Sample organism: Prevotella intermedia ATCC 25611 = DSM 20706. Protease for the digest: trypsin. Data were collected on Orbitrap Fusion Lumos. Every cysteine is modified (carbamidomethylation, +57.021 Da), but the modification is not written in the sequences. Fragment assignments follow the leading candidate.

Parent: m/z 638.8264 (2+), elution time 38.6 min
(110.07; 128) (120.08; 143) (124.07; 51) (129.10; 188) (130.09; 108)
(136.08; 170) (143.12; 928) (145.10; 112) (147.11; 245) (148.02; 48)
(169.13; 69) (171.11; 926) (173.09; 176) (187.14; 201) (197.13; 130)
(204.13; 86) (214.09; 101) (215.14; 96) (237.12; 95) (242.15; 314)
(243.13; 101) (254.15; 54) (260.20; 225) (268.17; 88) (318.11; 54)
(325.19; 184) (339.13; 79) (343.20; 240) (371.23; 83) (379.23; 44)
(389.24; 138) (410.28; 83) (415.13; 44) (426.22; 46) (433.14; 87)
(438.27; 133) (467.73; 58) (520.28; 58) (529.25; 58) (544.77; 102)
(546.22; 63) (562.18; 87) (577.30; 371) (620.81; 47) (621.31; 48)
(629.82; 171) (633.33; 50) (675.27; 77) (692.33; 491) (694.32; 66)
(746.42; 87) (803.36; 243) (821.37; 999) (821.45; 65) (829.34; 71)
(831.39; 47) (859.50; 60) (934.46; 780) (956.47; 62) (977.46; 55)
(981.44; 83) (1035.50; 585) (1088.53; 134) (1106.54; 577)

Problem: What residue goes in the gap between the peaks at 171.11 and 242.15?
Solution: The observed gap, 71.04, agrees with the residue mass of alanine (A), 71.04.

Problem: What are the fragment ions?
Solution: 147.11 (y1+); 260.20 (y2+); 389.24 (y3+); 520.28 (y4+); 577.30 (y5+); 692.33 (y6+); 821.37 (y7+); 934.46 (y8+); 467.73 (y8++); 1035.50 (y9+); 1106.54 (y10+); 171.11 (b2+); 242.15 (b3+); 343.20 (b4+); 129.10 (y1-H2O+); 130.09 (y1-NH3+); 371.23 (y3-H2O+); 803.36 (y7-H2O+); 1088.53 (y10-H2O+); 544.77 (y10-H2O++); 325.19 (b4-H2O+); 438.27 (b5-H2O+); 143.12 (a2+); 629.82 (parent-H2O++); 145.10 (AT-CO internal); 173.09 (AT internal); 187.14 (TL-CO internal); 197.13 (TL-H2O internal); 215.14 (TL internal); 243.13 (LE internal); 318.11 (GME internal); 433.14 (EDGM internal)

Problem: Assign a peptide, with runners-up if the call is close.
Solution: GLATLEDGMEIK - 99%

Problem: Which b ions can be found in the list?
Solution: b2, b3 and b4.

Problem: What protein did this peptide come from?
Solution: Efflux transporter periplasmic adaptor subunit (CTI16_02265, A0AAJ3RJL4), residues 396 to 407; the same sequence is also encoded elsewhere (other genes: 7).